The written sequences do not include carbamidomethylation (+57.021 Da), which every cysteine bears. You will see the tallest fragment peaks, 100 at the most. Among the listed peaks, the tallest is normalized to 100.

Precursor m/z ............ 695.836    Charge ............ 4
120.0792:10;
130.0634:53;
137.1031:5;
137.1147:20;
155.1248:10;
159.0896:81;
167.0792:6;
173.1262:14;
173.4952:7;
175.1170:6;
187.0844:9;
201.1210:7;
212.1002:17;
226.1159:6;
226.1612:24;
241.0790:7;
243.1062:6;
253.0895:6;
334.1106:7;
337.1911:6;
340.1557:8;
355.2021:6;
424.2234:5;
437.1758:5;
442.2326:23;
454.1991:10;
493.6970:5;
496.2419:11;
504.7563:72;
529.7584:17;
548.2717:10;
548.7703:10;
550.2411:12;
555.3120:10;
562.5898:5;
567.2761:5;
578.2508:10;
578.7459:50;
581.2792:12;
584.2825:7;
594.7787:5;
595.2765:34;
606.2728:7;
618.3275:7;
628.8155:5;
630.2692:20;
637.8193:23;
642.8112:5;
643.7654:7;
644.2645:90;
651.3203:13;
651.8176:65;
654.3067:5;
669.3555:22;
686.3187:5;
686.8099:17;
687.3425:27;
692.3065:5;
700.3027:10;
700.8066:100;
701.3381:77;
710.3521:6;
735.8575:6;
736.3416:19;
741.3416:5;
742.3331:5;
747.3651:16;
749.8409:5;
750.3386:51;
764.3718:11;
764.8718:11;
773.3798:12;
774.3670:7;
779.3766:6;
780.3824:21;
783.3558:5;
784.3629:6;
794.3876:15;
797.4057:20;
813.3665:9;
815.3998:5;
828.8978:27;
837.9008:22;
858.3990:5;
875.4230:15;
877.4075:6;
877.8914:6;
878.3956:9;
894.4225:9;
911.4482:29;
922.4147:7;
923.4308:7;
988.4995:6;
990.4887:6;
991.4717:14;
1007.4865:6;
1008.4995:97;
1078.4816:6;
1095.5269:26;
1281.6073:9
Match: R(+10)S(ph)QER(+10)DNLGMLVWSPNQNLSEAK(+8) (confidence 0.99)
PTMs: a heavy SILAC label on R1, phosphorylation on S2, a heavy SILAC label on R5 and a heavy SILAC label on K23; Elemental formula: C94[13C]18H183N26[15N]10O41PS; Monoisotopic mass: 2779.3107 Da; Source protein: REST corepressor 1 (RCOR1, Q9UKL0); Neutral mass: 2779.315 Da
Ions assigned:
y1: 155.1248
y2: 226.1612
y3: 355.2021
y4: 442.2326
y5: 555.3120
y6: 669.3555
y7: 797.4057
y8: 911.4482
y9: 1008.4995
y9(2+): 504.7563
y10: 1095.5269
y10(2+): 548.2717
y11: 1281.6073
y22(4+): 654.3067
b2: 334.1106
b7(2+): 493.6970
b8(2+): 550.2411
b9(2+): 578.7459
b10(2+): 644.2645
b11(2+): 700.8066
b12(2+): 750.3386
b13(3+): 562.5898
y1-H2O: 137.1147
y3-H2O: 337.1911
y4-H2O: 424.2234
y8-NH3: 894.4225
y9-H2O: 990.4887
y9-NH3: 991.4717
y9-NH3(2+): 496.2419
b6-H3PO4: 774.3670
b9-H3PO4(2+): 529.7584
b10-H3PO4(2+): 595.2765
b11-H3PO4(2+): 651.8176
b12-H2O(2+): 741.3416
b13-H3PO4(2+): 794.3876
b14-H3PO4(2+): 837.9008
b14-H2O(2+): 877.8914
b17-H3PO4(2+): 1007.4865
int. LS-CO: 173.1262
int. LS: 201.1210
int. PN: 212.1002
int. NQ: 243.1062
int. PNQ: 340.1557
int. PNQN: 454.1991
int. PNQNL: 567.2761
immonium W: 159.0896
y10(2+) iso1: 548.7703
b14-H2O(2+) iso1: 878.3956

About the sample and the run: The material is from Homo sapiens. Analysis was carried out on Orbitrap Fusion.